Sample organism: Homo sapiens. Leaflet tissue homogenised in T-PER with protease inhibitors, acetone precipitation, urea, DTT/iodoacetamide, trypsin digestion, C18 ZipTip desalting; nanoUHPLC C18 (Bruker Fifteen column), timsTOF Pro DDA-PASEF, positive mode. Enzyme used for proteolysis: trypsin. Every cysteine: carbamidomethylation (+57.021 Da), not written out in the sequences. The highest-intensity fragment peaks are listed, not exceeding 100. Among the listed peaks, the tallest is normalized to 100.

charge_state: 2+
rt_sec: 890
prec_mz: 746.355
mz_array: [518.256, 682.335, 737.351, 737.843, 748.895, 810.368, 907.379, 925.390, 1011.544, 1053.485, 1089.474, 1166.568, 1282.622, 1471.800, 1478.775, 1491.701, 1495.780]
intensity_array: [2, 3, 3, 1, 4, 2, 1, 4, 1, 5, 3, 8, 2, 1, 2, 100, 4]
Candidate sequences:
- [Glu->pyro-Glu]-EVDLKDYEDQQK | 0.70
Peak identities: y4+ at 518.256 | y6+ at 810.368 | y7+ at 925.390 | y8+ at 1053.485 | y9+ at 1166.568 | b6+ at 682.335 | b9+ at 1089.474 | y7-H2O+ at 907.379 | precursor-H2O++ at 737.351 | precursor-NH3++ at 737.843 | precursor+ at 1491.701